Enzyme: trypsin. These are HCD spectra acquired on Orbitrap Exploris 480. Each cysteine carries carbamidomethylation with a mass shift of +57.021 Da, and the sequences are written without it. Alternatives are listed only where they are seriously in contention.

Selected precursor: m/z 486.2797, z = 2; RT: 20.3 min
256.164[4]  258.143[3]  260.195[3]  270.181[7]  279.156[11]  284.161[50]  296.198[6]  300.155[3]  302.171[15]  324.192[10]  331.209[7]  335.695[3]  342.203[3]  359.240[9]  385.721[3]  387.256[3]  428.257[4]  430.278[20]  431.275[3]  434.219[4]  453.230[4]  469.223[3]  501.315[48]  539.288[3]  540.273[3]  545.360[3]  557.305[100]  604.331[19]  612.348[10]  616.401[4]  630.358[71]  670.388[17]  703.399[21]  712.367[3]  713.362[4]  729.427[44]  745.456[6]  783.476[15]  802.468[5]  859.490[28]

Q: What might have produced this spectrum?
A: ELVEAALAR
Confidence: 99%

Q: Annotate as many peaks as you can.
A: y6 at 630.358; y5 at 501.315; y7 at 729.427; y4 at 430.278; b3-H2O at 324.192; y6-H2O at 612.348; y3 at 359.240; b4-H2O at 453.230; AAL internal at 256.164; b3 at 342.203; VEA internal at 300.155
Likely interfering peptide: IGVVGLASEK (2+), giving b3 at 270.181; y6 at 604.331; y7 at 703.399; y8 at 802.468; y9 at 859.490